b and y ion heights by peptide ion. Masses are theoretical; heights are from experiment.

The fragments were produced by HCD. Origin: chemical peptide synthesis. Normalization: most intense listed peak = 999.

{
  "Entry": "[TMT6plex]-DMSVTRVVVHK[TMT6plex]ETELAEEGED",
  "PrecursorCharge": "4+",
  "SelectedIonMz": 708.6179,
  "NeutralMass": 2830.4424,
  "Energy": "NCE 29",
  "mz": [134.045, 263.087, 320.109, 345.197, 449.151, 571.008, 578.194, 608.850, 614.022, 647.705, 690.719, 728.413, 752.093, 795.107, 838.121, 857.128, 900.142],
  "y": [105, 53, 53, 79, 53, 53, 26, 26, 105, 79, 394, 473, 710, 999, 789, 631, 184],
  "ann": ["y1", "y2", "y3", "b1", "y4", "b11 3+", "y5", "b9 2+", "b12 3+", "b13 3+", "b14 3+", "b15 3+", "b16 3+", "b17 3+", "b18 3+", "b19 3+", "b20 3+"]
}

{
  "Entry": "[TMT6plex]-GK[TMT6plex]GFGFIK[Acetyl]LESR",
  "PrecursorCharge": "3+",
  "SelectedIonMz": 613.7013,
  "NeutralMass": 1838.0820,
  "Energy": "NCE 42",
  "mz": [175.119, 262.151, 287.192, 322.728, 351.239, 391.194, 424.773, 453.284, 504.278, 526.818, 583.360, 644.450, 668.413, 674.383, 724.955, 776.956, 787.467, 789.476, 832.992, 905.561, 934.536, 991.557, 1052.629, 1138.625, 1165.713, 1195.647],
  "y": [450, 999, 80, 30, 50, 100, 100, 310, 150, 789, 480, 20, 509, 200, 70, 40, 90, 60, 80, 30, 50, 110, 80, 40, 50, 90],
  "ann": ["y1", "y2", "b1", "b2 2+", "b3 2+", "y3", "b4 2+", "b5 2+", "y4", "b6 2+", "b7 2+", "b2", "b8 2+", "y5", "b9 2+", "y11 2+", "y6", "b10 2+", "b11 2+", "b5", "y7", "y8", "b6", "y9", "b7", "y10"]
}

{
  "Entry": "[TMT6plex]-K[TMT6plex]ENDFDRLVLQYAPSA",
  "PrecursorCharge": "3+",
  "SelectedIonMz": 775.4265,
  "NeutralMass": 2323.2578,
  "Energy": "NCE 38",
  "mz": [177.087, 274.140, 294.218, 345.177, 358.739, 415.760, 473.274, 546.808, 587.428, 604.322, 682.372, 716.471, 738.914, 788.448, 844.990, 909.020, 945.541, 990.551, 1026.070, 1207.636],
  "y": [210, 999, 20, 70, 40, 30, 180, 10, 60, 130, 120, 30, 90, 210, 340, 999, 140, 410, 170, 100],
  "ann": ["y2", "y3", "b1 2+", "y4", "b2 2+", "b3 2+", "b4 2+", "b5 2+", "b1", "b6 2+", "b7 2+", "b2", "b8 2+", "b9 2+", "b10 2+", "b11 2+", "b4", "b12 2+", "b13 2+", "b6"]
}

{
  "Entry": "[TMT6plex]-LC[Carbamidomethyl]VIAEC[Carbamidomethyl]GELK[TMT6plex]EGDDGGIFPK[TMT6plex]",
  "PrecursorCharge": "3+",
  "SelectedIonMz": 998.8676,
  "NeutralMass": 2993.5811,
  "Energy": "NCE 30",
  "mz": [343.254, 376.276, 473.328, 503.285, 602.353, 620.397, 715.437, 786.474, 810.953, 847.524, 866.481, 867.496, 915.517, 931.002, 960.528, 962.551, 1017.026, 1040.543, 1074.540, 1075.548, 1105.064, 1131.561, 1132.569, 1134.599, 1140.583, 1188.103, 1197.125, 1246.659, 1261.612, 1263.642, 1326.674, 1374.696],
  "y": [266, 133, 999, 200, 266, 333, 333, 200, 133, 666, 266, 200, 200, 266, 133, 400, 533, 200, 866, 266, 133, 200, 67, 200, 266, 333, 200, 133, 533, 133, 200, 67],
  "ann": ["b1", "y1", "y2", "b2", "b3", "y3", "b4", "b5", "y11 2+", "y6", "b11 2+", "y12 2+", "b6", "b12 2+", "y14 2+", "y7", "b14 2+", "y15 2+", "b15 2+", "b7", "y16 2+", "b17 2+", "b8", "y9", "y17 2+", "b18 2+", "y18 2+", "y19 2+", "b9", "y10", "y20 2+", "b10"]
}

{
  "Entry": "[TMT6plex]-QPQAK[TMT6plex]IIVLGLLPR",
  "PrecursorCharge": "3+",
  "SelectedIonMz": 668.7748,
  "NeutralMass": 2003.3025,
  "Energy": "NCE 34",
  "mz": [358.229, 506.321, 555.361, 562.863, 619.405, 668.445, 725.482, 753.992, 767.514, 810.534, 824.048, 867.076, 880.598],
  "y": [350, 100, 50, 150, 200, 999, 50, 100, 50, 100, 400, 50, 50],
  "ann": ["b1", "b5 2+", "y5", "b6 2+", "b7 2+", "y6", "b9 2+", "b10 2+", "y7", "b11 2+", "y13 2+", "b12 2+", "y8"]
}

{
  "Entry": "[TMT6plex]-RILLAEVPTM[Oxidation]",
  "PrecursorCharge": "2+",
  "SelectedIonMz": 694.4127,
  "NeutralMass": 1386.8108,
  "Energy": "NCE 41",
  "mz": [166.053, 267.101, 364.154, 386.271, 398.784, 463.222, 463.305, 499.355, 512.839, 561.366, 612.439, 725.523, 796.561, 925.603, 1024.672],
  "y": [240, 300, 220, 90, 80, 20, 420, 50, 90, 20, 50, 80, 160, 999, 90],
  "ann": ["y1", "y2", "y3", "b1", "b5 2+", "y4", "b6 2+", "b2", "b7 2+", "b8 2+", "b3", "b4", "b5", "b6", "b7"]
}

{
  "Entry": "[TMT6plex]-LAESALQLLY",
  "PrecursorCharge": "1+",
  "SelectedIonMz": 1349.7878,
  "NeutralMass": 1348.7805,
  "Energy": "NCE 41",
  "mz": [295.165, 343.254, 414.291, 543.334, 630.366, 701.403, 814.487, 942.546, 1055.630],
  "y": [10, 689, 529, 799, 999, 679, 270, 130, 10],
  "ann": ["y2", "b1", "b2", "b3", "b4", "b5", "b6", "b7", "b8"]
}

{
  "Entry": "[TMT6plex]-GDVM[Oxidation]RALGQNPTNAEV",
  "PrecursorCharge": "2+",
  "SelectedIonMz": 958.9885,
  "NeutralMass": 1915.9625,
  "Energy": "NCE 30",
  "mz": [247.129, 287.192, 402.219, 501.287, 587.316, 630.309, 644.337, 692.864, 743.388, 744.352, 800.409, 804.424, 835.928, 875.461, 900.449, 929.432, 988.545, 1173.625, 1269.655, 1287.668, 1515.758],
  "y": [44, 78, 677, 100, 67, 488, 244, 100, 244, 111, 655, 455, 533, 55, 999, 55, 111, 100, 44, 211, 78],
  "ann": ["y2", "b1", "b2", "b3", "b9 2+", "y6", "b10 2+", "b11 2+", "b12 2+", "y7", "b13 2+", "b5", "b14 2+", "b6", "b15 2+", "y9", "b7", "b9", "y12", "b10", "y14"]
}